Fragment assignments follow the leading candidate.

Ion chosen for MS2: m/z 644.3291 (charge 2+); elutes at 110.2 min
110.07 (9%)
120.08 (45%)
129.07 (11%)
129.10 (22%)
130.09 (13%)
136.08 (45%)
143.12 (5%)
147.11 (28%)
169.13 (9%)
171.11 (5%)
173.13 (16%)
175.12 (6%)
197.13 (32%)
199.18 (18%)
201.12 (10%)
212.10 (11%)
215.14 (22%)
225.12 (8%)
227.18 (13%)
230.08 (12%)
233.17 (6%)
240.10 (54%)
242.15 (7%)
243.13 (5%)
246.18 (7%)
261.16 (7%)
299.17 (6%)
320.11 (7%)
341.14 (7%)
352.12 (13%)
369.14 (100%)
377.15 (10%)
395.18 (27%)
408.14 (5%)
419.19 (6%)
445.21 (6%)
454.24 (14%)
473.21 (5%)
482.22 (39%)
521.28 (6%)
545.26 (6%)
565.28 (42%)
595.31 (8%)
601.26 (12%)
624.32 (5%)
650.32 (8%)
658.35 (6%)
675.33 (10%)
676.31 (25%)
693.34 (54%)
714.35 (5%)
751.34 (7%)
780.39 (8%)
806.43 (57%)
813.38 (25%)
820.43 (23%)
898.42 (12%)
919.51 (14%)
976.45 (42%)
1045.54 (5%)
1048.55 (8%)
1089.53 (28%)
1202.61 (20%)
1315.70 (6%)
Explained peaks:
y1 147.11
y2 246.18
y3 395.18
y5 565.28
y6 693.34
y7 806.43
y8 919.51
y9 1048.55
b2 240.10
b3 369.14
b4 482.22
b5 595.31
b7 780.39
y1-H2O 129.10
y1-NH3 130.09
y6-NH3 676.31
b3-NH3 352.12
a2 212.10
a3 341.14
GI-CO internal 143.12
GI internal 171.11
LI-CO internal 199.18
EL-CO internal 215.14
EL-H2O internal 225.12
LI internal 227.18
IQ internal 242.15
EL internal 243.13
IQG internal 299.17
GIC[+45.9877] internal 320.11
Proposed sequence: [-17.0265]-QQELIQGIC[+45.9877]VK (prob. 0.99)
Chemical formula: C55H94N14O17S2 | Calculated mass: 1286.6363 Da | Precursor error: +5.7 ppm | Explained intensity: 57% | Cleavages seen: 9 of 10 | Source protein: Sidoreflexin (Sfxn2, A6JHN0) | Location: 197-207 | Organism: Rattus norvegicus | Order not fixed by the main ion series: Q1-Q2

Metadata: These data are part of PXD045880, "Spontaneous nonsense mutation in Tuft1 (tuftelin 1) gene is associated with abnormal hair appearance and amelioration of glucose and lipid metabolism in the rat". Source organism: Rattus norvegicus. The sample: strain: BXH6 recombinant inbred; material: liver; genotype: wild type. Protein cleavage by trypsin. Measured on Orbitrap Exploris 480 (HCD).